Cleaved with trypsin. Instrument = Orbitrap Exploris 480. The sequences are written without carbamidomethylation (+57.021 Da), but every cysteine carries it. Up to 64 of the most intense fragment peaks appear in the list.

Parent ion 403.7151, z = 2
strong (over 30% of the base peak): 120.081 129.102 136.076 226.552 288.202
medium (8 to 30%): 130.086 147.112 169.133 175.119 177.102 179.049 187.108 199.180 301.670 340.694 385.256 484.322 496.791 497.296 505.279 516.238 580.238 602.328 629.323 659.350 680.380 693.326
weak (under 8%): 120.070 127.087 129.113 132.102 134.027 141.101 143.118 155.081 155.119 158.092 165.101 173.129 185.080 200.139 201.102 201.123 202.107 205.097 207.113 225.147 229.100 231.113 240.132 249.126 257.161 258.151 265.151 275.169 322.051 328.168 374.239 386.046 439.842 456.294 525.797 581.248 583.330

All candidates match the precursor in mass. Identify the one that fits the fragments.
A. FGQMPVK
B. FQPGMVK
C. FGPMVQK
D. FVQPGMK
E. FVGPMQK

Answer: C

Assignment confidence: very strong, 99%
Annotated peaks: 120.081 [immonium F], 129.102 [y1-H2O], 147.112 [y1], 659.350 [y6], 301.670 [y5 2+], 130.086 [y1-NH3], 505.279 [y4], 177.102 [a2], 602.328 [y5], 374.239 [y3], 205.097 [b2], 328.168 [internal PMV], 275.169 [y2], 257.161 [y2-H2O]